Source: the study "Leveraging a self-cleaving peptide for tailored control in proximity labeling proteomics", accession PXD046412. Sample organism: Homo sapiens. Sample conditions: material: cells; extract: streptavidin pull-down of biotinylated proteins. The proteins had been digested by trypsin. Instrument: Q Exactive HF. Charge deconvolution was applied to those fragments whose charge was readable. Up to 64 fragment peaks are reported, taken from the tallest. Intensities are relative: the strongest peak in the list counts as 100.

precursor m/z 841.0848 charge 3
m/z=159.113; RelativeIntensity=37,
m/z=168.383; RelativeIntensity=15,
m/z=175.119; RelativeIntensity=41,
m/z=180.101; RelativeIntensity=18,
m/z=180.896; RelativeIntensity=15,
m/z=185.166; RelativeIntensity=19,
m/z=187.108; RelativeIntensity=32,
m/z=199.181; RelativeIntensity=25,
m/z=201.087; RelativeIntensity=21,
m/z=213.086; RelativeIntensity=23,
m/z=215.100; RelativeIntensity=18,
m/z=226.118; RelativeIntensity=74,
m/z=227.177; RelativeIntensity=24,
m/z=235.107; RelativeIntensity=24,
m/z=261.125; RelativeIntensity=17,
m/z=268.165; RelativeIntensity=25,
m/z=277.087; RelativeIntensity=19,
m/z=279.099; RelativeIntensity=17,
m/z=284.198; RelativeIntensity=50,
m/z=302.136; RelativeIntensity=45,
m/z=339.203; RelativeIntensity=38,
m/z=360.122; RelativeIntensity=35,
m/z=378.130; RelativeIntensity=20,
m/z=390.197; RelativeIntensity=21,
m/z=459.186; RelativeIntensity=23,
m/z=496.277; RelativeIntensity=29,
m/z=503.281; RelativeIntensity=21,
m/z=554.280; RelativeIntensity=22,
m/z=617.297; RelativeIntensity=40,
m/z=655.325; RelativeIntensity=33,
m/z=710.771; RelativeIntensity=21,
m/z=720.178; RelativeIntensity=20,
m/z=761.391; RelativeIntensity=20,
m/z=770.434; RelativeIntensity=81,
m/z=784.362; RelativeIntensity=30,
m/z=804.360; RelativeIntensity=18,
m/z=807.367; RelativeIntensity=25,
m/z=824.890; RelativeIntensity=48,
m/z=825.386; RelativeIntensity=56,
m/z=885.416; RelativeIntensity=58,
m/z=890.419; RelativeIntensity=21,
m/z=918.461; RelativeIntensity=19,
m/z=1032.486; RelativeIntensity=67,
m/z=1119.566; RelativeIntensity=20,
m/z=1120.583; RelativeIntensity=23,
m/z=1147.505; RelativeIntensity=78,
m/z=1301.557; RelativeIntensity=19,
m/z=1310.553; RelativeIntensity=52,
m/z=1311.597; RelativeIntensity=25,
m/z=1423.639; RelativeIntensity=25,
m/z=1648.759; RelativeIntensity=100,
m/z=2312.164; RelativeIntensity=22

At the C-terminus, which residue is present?
R, that is, arginine.

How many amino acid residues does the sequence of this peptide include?
Peptide length = 21 residues.

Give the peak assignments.
y1 at 175.119 | b3 at 284.198 | int. PQL at 339.203 | int. M(+15.99)ET-18 at 360.122 | int. M(+15.99)ET at 378.130 | y4 at 554.280 | y5 at 655.325 | y6 at 784.362 | y13^2 at 824.890 | y13^2 13C at 825.386 | y7 at 885.416 | y8 at 1032.486 | y9 at 1147.505 | y10 at 1310.553 | y11 at 1423.639 | y13 at 1648.759

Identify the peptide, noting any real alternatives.
IGIIM(+15.99)ETVPQLYDFTETHNQR
Confidence: very strong

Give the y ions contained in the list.
y1, y4, y5, y6, y7, y8, y9, y10, y11 and y13.

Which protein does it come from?
Dedicator of cytokinesis protein 7 (DOCK7, Q96N67), residues 1246 to 1266.

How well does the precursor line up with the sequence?
Calculated m/z: 841.0846; error: +0.3 ppm.